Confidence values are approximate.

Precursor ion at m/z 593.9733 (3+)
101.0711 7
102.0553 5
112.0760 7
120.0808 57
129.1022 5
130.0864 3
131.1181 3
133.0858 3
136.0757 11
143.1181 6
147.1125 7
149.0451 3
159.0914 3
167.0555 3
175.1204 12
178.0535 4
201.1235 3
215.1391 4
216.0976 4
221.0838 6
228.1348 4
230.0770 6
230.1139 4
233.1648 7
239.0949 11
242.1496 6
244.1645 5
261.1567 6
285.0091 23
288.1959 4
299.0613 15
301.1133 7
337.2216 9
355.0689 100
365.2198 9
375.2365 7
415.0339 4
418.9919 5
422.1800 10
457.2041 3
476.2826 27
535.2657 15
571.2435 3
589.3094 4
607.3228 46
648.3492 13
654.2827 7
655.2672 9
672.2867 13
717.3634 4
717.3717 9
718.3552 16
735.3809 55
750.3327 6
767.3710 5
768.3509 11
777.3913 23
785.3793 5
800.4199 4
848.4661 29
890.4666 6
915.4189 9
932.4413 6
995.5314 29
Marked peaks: 101.0711 immonium Q | 120.0808 immonium F | 175.1204 y1 | 201.1235 int(SL) | 215.1391 int(TL) | 216.0976 int(NT) | 228.1348 int(AK[+27.9949]) | 230.0770 b2 | 242.1496 int(LQ) | 301.1133 b3 | 375.2365 y3 | 457.2041 b4 | 476.2826 y4 | 571.2435 b5 | 589.3094 y5-H2O | 607.3228 y5 | 654.2827 b6-H2O | 655.2672 b6-NH3 | 672.2867 b6 | 717.3717 y6-H2O | 718.3552 y6-NH3 | 735.3809 y6 | 767.3710 b7-H2O | 768.3509 b7-NH3 | 785.3793 b7 | 848.4661 y7 | 915.4189 b8-NH3 | 932.4413 b8 | 995.5314 y8
Best candidate: DNAK[+27.9949]NTLFLQMTSLR
Reliability: 90%
Cleavages seen: 12 of 14
Precursor neutral mass: 1778.898 Da
Stretches of unproven order: D1-N2, S13-L14

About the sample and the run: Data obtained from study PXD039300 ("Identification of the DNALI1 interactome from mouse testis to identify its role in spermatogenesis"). Material from Mus musculus was analysed. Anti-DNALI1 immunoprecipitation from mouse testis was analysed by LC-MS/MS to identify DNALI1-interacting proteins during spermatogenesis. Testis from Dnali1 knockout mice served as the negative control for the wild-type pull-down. Conditions of this sample: material: testis; genotype: wild type; treatment: anti-DNALI1 immunoprecipitation; extract: anti-DNALI1 immunoprecipitate; method: Orbitrap Fusion HCD DDA. Peptides were produced with trypsin as the protease. Note that fragments of known charge are reported as if singly charged.